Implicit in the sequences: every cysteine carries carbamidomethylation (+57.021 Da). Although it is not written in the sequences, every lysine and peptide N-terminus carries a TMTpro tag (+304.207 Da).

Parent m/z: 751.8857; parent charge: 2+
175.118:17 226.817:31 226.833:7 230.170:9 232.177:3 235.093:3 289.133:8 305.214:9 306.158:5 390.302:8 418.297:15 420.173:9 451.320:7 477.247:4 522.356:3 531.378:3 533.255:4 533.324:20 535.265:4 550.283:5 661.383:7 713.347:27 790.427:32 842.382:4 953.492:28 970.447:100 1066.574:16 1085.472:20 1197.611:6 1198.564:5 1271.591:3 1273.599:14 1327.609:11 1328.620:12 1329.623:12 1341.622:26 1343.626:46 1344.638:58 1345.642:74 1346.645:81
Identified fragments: y_1 +R = 175.118, y_2 +M = 306.158, y_4 +LM = 550.283, y_5 +Y = 713.347, y_6 +E = 842.382, y_8 +GA = 970.447, y_9 +D = 1085.472, b_1 +L = 418.297, b_2 +D = 533.324, b_4 +GA = 661.383, b_5 +E = 790.427, b_6 +Y = 953.492, b_7 +L = 1066.574, b_8 +M = 1197.611, y_2-NH3 = 289.133, y_3-NH3 = 420.173, y_4-NH3 = 533.255, a_1 = 390.302, intact tag = 305.214
Assignment: LDGAEYLMMR [99%]
Modified residues: only the fixed ones
Formula: C59[13C]7H108N14[15N]2O19S2
Theoretical neutral mass: 1501.7594 Da
Mass error: -1.7 ppm
Explained intensity: 45%
Cleavages seen: 8 of 9
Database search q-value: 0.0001
Protein: Co-chaperonin GroES (groES, Q6MRI2)
Protein positions: 82-91
Taxon: Bdellovibrio bacteriovorus
Neutral mass: 1501.757 Da

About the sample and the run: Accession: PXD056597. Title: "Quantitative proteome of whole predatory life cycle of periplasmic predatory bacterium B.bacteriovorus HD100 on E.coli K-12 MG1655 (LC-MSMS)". Sample organism: Bdellovibrio bacteriovorus HD100. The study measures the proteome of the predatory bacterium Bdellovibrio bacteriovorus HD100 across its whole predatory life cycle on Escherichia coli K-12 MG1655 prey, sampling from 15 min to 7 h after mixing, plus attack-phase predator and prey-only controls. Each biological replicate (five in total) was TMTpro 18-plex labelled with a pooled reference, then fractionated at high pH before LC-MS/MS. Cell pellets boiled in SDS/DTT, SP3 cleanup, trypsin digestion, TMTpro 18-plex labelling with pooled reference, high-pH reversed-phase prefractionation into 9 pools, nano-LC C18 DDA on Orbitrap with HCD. Sample details: strain: HD100 and K-12 MG1655; material: cell pellet; genotype: wild type; medium: Ca/HEPES buffer. The proteins were cleaved with trypsin. Instrument: Orbitrap Fusion Lumos.